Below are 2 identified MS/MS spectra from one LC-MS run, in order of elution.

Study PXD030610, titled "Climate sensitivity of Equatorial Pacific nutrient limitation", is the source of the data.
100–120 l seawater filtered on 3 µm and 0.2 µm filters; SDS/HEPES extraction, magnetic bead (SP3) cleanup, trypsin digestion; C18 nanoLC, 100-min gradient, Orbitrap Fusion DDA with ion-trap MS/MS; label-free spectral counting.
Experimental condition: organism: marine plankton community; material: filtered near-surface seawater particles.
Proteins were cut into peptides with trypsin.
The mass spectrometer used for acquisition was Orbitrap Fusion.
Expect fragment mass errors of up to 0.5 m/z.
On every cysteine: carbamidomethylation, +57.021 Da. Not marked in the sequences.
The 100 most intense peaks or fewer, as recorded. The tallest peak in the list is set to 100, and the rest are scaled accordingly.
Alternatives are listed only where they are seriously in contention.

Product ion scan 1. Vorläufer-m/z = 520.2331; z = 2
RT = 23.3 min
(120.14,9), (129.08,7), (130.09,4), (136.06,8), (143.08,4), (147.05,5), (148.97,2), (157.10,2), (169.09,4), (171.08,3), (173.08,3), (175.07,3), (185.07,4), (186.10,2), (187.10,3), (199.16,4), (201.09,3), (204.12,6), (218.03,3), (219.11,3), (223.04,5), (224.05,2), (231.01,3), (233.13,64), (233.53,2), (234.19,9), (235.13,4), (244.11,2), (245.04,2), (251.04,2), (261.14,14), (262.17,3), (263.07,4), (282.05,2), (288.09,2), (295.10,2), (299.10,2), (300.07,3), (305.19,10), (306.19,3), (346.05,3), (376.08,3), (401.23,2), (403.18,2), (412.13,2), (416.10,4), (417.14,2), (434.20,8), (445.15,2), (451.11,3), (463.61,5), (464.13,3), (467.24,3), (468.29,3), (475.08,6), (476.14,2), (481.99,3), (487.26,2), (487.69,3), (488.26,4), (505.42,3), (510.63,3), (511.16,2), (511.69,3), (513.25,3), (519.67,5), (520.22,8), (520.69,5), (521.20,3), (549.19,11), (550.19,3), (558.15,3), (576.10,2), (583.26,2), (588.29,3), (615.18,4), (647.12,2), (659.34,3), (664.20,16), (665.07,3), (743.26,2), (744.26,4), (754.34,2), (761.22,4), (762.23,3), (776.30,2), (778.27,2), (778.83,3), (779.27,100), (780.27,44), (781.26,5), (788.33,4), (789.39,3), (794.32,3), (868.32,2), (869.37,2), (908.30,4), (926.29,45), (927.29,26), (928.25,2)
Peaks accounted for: 147.05 y(1); 204.12 y(2); 305.19 y(3); 434.20 y(4); 549.19 y(5); 664.20 y(6); 779.27 y(7); 926.29 y(8); 261.14 b(2); 376.08 b(3); 129.08 y(1)-H2O; 187.10 y(2)-NH3; 288.09 y(3)-NH3; 761.22 y(7)-H2O; 908.30 y(8)-H2O; 244.11 b(2)-NH3; 588.29 b(5)-H2O; 233.13 a(2); 120.14 immonium F; 550.19 y(5) isotope; 665.07 y(6) isotope; 780.27 y(7) isotope; 927.29 y(8) isotope
Putative peptide: LFDDDETGK
Probability: 0.99
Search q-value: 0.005
Neutral mass: 1038.452 Da
Order not shown by the fragments: none

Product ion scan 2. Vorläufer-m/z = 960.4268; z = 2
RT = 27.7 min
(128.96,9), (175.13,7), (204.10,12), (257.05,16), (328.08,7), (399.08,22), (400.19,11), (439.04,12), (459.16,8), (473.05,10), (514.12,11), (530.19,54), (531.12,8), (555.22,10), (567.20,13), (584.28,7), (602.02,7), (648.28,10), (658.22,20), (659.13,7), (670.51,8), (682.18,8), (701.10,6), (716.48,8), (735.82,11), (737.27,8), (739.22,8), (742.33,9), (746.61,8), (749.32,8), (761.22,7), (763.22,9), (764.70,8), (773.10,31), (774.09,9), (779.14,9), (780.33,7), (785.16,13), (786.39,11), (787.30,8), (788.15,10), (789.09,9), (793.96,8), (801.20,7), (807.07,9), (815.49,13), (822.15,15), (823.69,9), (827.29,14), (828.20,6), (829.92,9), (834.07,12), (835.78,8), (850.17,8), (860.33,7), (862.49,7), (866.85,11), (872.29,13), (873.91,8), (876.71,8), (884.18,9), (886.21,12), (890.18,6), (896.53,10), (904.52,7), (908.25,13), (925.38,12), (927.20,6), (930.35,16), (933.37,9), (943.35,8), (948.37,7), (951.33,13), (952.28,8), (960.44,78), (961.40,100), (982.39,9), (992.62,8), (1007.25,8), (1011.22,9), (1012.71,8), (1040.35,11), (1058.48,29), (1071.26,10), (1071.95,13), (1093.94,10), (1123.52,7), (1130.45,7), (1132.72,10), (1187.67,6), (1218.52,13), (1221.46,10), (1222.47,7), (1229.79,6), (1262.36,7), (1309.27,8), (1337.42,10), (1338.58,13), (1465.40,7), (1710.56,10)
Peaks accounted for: 175.13 y(1); 530.19 y(4); 658.22 y(6); 773.10 y(7); 886.21 y(8); 1058.48 y(10); 1221.46 y(11); 257.05 b(3); 584.28 b(6); 1262.36 b(12); 1040.35 y(10)-H2O; 439.04 b(5)-NH3; 567.20 b(6)-NH3; 682.18 b(7)-NH3; 1130.45 b(11)-NH3; 951.33 prec-H2O(2+); 531.12 y(4) isotope; 659.13 y(6) isotope; 774.09 y(7) isotope; 1222.47 y(11) isotope
Putative peptide: GQAQAQDYGDIDGAPEER
Probability: 0.98
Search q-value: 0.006
Neutral mass: 1918.839 Da
Order not shown by the fragments: G1-A3, Q4-Q6, G9-D10, G13-A14, P15-E17